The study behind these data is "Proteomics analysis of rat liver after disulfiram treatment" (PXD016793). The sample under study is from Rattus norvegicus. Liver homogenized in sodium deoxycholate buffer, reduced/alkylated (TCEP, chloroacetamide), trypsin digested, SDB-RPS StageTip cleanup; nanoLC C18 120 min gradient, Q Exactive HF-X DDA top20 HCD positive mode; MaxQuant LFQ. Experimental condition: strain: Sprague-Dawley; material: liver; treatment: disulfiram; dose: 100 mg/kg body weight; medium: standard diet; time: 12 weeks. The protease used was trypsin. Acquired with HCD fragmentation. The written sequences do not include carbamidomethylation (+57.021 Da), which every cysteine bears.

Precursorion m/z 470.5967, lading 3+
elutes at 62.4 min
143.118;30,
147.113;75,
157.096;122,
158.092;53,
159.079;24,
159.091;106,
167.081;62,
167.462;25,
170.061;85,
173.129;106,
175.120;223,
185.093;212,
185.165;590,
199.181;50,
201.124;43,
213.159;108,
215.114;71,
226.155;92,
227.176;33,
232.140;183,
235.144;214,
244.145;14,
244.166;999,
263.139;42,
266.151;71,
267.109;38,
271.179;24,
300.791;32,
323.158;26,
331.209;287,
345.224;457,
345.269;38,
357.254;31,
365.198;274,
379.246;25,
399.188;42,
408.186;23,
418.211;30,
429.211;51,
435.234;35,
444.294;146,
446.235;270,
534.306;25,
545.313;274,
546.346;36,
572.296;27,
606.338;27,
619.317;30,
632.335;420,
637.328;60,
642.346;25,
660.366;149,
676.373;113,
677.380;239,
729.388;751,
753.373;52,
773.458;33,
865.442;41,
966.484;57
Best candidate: KIHEELDTVIGR, probability 0.99
PTMs: none; Mass error: +0.6 ppm; Bond coverage: 8 of 11; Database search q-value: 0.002; Protein: Cytochrome P450 1A2 (Cyp1a2, P04799); Location: 340-351
Labelled peaks:
* 158.092 = y1-NH3+
* 175.120 = y1+
* 215.114 = y2-NH3+
* 232.140 = y2+
* 345.224 = y3+
* 379.246 = b3+
* 444.294 = y4+
* 619.317 = b5-H2O+
* 632.335 = y11-H2O++
* 637.328 = b5+
* 660.366 = y6+
* 773.458 = y7+
* 865.442 = b7+
* 966.484 = b8+